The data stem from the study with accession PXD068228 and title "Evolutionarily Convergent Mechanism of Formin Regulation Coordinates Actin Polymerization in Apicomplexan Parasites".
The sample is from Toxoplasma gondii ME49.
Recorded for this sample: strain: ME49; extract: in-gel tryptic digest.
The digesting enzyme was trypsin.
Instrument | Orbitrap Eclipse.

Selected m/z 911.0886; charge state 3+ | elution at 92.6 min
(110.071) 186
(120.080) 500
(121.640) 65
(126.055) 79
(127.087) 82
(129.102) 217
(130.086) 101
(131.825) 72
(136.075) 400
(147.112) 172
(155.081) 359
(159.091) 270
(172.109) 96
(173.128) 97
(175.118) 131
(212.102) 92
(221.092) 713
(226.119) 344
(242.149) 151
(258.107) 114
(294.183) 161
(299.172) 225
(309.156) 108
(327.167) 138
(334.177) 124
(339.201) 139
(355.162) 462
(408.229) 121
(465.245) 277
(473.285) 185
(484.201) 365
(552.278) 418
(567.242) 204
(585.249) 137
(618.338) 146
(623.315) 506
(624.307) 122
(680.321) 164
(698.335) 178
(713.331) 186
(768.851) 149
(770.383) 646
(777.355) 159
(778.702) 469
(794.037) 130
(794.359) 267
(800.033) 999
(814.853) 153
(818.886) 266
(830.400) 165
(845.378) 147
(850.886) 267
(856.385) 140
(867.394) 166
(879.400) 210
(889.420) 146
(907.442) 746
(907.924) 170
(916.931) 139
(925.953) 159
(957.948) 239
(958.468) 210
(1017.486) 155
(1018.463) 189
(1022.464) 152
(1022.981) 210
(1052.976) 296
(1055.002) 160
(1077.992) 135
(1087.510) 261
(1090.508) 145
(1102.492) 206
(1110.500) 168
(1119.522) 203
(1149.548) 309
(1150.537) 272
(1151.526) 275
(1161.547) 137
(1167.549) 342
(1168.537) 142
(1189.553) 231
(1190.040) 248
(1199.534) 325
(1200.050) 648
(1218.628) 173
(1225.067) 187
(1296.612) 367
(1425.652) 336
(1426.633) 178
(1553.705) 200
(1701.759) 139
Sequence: YGLPGAEETLM[+15.9949]QEFNQHFASGNFK (0.99)
Calculated mass: 2730.2384 Da; Share of listed intensity explained: 54%; Cleavages seen: 17 of 23; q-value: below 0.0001; Protein match: Clathrin heavy chain (TGME49_290950, S8G8J0); Protein positions: 385-408; Order taken from the database: Y1-G2, P4-E7, T9-L10, N15-Q16
Annotated peaks:
147.11 → y1
294.18 → y2
408.23 → y3
465.25 → y4
552.28 → y5
623.32 → y6
770.38 → y7
907.44 → y8
1149.55 → y10
1296.61 → y11
1425.65 → y12
713.33 → y12²⁺
1553.71 → y13
777.36 → y13²⁺
850.89 → y14²⁺
957.95 → y16²⁺
1022.46 → y17²⁺
1199.53 → y21²⁺
800.03 → y21³⁺
221.09 → b2
334.18 → b3
1090.51 → b19²⁺
129.10 → y1-H2O
130.09 → y1-NH3
889.42 → y8-H2O
1017.49 → y9-H2O
1018.46 → y9-NH3
768.85 → y13-NH3²⁺
1077.99 → y18-H2O²⁺
1167.55 → y21-CH4SO²⁺
226.12 → internal-PGA
258.11 → internal-GAE
339.20 → internal-LPGA
355.16 → internal-PGAE
484.20 → internal-PGAEE
585.25 → internal-PGAEET
110.07 → H immonium
120.08 → F immonium
136.08 → Y immonium